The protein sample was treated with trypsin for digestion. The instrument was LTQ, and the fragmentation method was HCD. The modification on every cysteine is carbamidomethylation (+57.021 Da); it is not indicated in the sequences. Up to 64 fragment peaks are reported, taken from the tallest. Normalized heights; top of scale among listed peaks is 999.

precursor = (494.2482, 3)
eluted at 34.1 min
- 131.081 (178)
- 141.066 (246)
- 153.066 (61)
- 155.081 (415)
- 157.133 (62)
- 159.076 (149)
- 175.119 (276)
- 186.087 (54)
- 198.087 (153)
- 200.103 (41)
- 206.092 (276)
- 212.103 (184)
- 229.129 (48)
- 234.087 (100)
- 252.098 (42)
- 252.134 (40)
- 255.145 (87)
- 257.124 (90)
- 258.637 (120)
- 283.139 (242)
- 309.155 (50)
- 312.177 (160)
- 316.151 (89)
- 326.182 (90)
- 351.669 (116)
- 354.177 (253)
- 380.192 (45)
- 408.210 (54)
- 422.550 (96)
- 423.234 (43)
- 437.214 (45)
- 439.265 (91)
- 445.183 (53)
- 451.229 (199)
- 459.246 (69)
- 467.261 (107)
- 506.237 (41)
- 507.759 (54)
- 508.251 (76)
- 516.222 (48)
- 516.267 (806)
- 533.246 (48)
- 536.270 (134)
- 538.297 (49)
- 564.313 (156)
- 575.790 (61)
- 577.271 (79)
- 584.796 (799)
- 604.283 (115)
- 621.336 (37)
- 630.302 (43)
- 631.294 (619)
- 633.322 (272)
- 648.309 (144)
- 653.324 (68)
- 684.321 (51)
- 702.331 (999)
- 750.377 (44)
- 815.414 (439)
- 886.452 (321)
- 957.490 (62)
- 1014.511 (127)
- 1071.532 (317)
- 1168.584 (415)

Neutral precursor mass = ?
Result 1479.723 Da; calc: (m/z − 1.00728) × 3.

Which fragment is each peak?
y1 +R: 175.12
y2 +H: 312.18
y3 +F: 459.25
y4 +G: 516.27
y4^2+: 258.64
y5 +D: 631.29
y5^2+: 316.15
y6 +A: 702.33
y6^2+: 351.67
y7 +L: 815.41
y7^2+: 408.21
y8 +A: 886.45
y9 +A: 957.49
y10 +G: 1014.51
y10^2+: 507.76
y11 +G: 1071.53
y11^2+: 536.27
y12 +P: 1168.58
y12^2+: 584.80
y13^2+ +P: 633.32
y13^3+: 422.55
b2 +GT: 159.08
y6-18: 684.32
y12-18^2+: 575.79
y14-17^2+: 653.32
b2-18: 141.07
b3-18: 198.09
b7-18: 506.24
b8-18: 577.27
b9-18: 648.31
a2: 131.08
internal-GP: 155.08
internal-GGA: 186.09
internal-GAA: 200.10
internal-PGG: 212.10
internal-GPP: 252.13
internal-GGAA: 257.12
internal-PGGA: 283.14
internal-GPPG: 309.16
internal-PGGAA: 354.18
internal-PPGGA: 380.19
internal-PPGGAA: 451.23
internal-PGGAAL: 467.26

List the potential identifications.
GTGPPGGAALADGFHR [99%]